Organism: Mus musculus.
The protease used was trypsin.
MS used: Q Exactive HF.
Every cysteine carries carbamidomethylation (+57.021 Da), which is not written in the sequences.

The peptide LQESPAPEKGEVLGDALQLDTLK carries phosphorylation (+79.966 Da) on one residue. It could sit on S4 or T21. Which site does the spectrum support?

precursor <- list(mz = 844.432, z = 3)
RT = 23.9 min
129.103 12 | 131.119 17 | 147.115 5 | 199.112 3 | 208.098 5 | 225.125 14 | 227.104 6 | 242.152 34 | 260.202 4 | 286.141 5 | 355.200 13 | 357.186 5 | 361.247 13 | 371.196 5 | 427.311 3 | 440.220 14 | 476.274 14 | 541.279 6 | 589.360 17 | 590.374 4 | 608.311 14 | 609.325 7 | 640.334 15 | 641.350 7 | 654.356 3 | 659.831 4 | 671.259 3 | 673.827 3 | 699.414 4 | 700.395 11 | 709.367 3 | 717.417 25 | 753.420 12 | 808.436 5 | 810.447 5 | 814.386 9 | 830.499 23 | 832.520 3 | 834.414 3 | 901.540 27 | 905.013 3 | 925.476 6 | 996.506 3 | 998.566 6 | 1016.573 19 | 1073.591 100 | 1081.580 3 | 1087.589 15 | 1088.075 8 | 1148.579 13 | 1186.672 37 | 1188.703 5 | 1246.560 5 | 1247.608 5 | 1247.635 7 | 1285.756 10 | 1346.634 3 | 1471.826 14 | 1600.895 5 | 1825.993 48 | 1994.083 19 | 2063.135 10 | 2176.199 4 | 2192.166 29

S4 fits y10 at 1073.591, y11 at 1186.672 and y17 at 1825.993; the alternative, T21, fails to. Position of the modification: S4. Written out: LQES[Phospho]PAPEKGEVLGDALQLDTLK.

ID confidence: 99%
Interpreted peaks: y1-18 (129.103), y1 (147.115), b2-17 (225.125), int. PE (227.104), b2 (242.152), y2 (260.202), int. GEV (286.141), int. PEK (355.200), y3 (361.247), b3 (371.196), b4-98 (440.220), y4 (476.274), y5 (589.360), b6-98 (608.311), int. PEKGEV (640.334), y6-18 (699.414), y6-17 (700.395), b14-98^2+ (709.367), y6 (717.417), y7 (830.499), b8-98 (834.414), y8 (901.540), y9-18 (998.566), y9 (1016.573), y10 (1073.591), b11-98 (1148.579), y11 (1186.672), b11 (1246.560), b12-98 (1247.635), y12 (1285.756), y14 (1471.826), y17 (1825.993), y19 (1994.083), y20-98 (2063.135), y21-98 (2192.166)